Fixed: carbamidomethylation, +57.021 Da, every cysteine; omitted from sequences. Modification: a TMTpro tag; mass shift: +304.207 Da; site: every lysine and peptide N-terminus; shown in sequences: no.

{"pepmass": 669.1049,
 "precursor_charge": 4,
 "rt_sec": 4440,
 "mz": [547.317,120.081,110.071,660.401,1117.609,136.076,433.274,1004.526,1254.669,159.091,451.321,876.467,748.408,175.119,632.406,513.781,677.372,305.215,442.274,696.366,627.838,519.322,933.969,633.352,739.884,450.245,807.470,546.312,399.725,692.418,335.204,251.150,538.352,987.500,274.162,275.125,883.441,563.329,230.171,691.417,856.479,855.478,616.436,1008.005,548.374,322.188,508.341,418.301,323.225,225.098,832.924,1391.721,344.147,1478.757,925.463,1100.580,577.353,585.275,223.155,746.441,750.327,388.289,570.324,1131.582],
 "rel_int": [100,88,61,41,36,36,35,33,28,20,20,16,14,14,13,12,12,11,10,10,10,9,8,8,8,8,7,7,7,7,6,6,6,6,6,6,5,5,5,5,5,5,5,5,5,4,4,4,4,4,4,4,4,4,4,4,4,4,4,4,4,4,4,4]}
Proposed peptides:
* QNLFTTWSHHLQQANIQFR | 0.99
Chemical formula: C115[13C]7H182N34[15N]2O32; Organism: Homo sapiens; Neutral mass: 2672.390 Da
Ion assignments:
110.071: immonium H
120.081: immonium F
159.091: immonium W
175.119: y1
223.155: internal-HL-CO
225.098: internal-SH
251.150: internal-HL
275.125: internal-HH
305.215: tag ion
322.188: y2
433.274: b1
450.245: y3
519.322: a2
547.317: b2
563.329: y4
627.838: y10(2+)
632.406: a3
660.401: b3
677.372: y5
696.366: y11(2+)
739.884: y12(2+)
748.408: y6
807.470: b4
832.924: y13(2+)
876.467: y7
883.441: y14(2+)
925.463: y15-NH3(2+)
933.969: y15(2+)
987.500: y8-NH3
1004.526: y8
1100.580: y9-NH3
1117.609: y9
1254.669: y10
1391.721: y11
1478.757: y12

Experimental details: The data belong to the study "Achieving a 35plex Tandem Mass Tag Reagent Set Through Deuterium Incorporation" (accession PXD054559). organism=Homo sapiens. The sample: material: cells. The peptides result from digestion with trypsin. Fragmentation type: HCD.